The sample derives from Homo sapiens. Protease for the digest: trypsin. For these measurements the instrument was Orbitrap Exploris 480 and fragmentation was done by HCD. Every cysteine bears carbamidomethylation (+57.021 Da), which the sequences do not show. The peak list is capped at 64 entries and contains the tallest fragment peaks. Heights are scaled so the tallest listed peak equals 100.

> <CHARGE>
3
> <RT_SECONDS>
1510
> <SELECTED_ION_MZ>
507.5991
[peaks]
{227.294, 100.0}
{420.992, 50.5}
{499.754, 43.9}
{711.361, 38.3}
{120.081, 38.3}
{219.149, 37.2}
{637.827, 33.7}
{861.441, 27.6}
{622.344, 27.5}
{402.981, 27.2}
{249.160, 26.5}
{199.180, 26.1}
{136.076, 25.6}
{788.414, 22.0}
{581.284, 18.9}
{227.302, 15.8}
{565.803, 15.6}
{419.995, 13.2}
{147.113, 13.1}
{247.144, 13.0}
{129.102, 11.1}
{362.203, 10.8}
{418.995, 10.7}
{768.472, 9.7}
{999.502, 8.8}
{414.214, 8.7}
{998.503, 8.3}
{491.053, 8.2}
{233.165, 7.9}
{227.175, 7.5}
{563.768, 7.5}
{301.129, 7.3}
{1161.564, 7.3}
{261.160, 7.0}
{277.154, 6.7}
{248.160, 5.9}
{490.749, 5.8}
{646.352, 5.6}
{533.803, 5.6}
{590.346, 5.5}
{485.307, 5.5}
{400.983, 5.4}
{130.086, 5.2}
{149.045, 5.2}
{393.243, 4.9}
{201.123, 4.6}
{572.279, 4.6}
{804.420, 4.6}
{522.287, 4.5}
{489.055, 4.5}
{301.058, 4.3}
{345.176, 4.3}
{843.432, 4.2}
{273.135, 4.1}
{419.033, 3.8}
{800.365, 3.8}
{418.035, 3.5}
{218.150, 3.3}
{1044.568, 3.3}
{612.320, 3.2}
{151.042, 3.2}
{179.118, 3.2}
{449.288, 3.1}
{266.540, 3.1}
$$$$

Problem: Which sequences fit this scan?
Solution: VFIYHGSANGINTK, probability 0.99

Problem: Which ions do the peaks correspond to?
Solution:
120.08 immonium F
129.10 y1-H2O
130.09 y1-NH3
136.08 immonium Y
147.11 y1
219.15 a2
233.17 int(FI-CO)
247.14 b2
248.16 y2
249.16 int(IY-CO)
261.16 int(FI)
273.14 int(YH-CO)
277.15 int(IY)
301.13 int(YH)
345.18 y3-NH3
362.20 y3
414.21 int(IYH)
490.75 y10-H2O(2+)
499.75 y10(2+)
572.28 y11-H2O(2+)
581.28 y11(2+)
637.83 y12(2+)
646.35 y6
711.36 y13(2+)
843.43 y9-H2O
861.44 y9
998.50 y10
999.50 y10 isotope
1161.56 y11

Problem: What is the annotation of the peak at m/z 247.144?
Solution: The peak at m/z 247.144 is the ion b2, which here means the first 2 residues (VF), charge 1+.